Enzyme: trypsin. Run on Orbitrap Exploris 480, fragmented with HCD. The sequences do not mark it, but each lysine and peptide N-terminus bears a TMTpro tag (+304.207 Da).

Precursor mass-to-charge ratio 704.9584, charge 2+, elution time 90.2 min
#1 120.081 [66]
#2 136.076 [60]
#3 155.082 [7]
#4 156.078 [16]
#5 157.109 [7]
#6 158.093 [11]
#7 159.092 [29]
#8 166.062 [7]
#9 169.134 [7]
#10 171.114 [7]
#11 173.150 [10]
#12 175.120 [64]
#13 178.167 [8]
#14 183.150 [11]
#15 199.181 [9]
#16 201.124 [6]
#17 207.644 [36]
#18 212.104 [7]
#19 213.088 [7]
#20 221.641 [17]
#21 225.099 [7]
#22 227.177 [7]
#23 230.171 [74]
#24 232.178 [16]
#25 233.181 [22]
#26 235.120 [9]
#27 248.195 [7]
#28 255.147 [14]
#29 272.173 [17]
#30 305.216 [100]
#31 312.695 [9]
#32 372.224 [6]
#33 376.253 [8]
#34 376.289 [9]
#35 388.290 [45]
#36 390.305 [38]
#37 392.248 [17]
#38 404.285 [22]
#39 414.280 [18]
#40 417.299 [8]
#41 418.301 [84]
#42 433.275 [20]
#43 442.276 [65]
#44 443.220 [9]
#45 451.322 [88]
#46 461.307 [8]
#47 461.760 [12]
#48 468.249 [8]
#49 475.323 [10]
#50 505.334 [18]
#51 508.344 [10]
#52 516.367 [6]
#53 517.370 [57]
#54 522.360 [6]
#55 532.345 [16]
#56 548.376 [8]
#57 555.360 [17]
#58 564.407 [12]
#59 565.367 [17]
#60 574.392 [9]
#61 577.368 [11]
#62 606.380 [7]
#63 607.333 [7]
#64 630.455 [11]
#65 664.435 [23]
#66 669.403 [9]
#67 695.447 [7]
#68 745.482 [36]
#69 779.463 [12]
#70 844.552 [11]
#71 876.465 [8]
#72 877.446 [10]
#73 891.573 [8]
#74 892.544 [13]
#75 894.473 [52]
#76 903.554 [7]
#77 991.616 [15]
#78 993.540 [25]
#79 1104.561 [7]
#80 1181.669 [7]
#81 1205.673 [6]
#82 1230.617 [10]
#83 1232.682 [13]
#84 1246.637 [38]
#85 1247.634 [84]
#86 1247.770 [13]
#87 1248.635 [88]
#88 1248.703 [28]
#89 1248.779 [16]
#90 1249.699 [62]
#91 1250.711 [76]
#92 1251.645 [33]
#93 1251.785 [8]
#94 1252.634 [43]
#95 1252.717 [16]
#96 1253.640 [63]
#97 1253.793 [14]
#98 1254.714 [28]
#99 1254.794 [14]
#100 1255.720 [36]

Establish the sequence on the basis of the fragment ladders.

Charge 2+ and m/z 704.9584 put the neutral mass of the precursor at 1407.902 Da.

y series, reading in from the C-terminus, initial value water plus a proton (19.018):
y1 451.322: +432.304 = K(+304.21)
y2 565.367: +114.045 = N
y3 664.435: +99.068 = V
y4 779.463: +115.028 = D
y5 892.544: +113.081 = L/I
y6 991.616: +99.072 = V
The whole peptide (MH+) lies 417.29 above the last y ion, matching L/I with the terminal +304.21

b ions read from the N-terminal end; the starting point is a proton (1.007):
b1 418.301: +417.294 = L/I with the terminal +304.21
b2 517.370: +99.069 = V
b3 630.455: +113.085 = L/I
b4 745.482: +115.027 = D
b5 844.552: +99.070 = V
From the last b ion to the whole peptide (MH+, less water): 546.35 = a gap consistent with K(+304.21) + N

The match is the peptide IVLDVNK. Its calculated mass is 1407.895 Da. Caveat: nothing in these steps tells L from I.

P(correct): 99%
Matched peaks:
  305.216 tag ion
  451.322 y1
  418.301 b1
  517.370 b2
  390.305 a1
  745.482 b4
  664.435 y3
  565.367 y2
  991.616 y6
  892.544 y5
  779.463 y4
  844.552 b5
  630.455 b3